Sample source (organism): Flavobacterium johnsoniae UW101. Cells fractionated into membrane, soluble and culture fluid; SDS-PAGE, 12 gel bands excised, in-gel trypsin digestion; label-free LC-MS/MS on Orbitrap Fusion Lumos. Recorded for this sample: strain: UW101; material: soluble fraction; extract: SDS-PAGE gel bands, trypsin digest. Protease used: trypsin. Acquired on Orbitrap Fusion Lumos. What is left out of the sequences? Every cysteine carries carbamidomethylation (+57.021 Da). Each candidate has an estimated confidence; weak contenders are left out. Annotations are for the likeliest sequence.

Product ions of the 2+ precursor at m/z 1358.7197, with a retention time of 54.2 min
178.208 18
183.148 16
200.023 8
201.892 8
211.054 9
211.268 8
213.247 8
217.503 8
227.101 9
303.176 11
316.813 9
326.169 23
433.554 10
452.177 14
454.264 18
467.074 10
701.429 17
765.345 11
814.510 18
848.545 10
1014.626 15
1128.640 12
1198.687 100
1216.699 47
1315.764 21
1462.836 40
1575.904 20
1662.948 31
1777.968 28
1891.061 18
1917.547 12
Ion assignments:
  303.176 y3
  701.429 y7
  814.510 y8
  1014.626 y10
  1216.699 y11
  1315.764 y12
  1462.836 y13
  1575.904 y14
  1662.948 y15
  1777.968 y16
  1891.061 y17
  1198.687 y11-H2O
  452.177 b4-H2O
  227.101 internal-EP
  326.169 internal-PID
  454.264 internal-PIDK
Rank 1: ENEPIDKLDSLFVW[+15.9949]TVLATLIGAR
Probability correct: 40%
Measured neutral mass: 2715.425 Da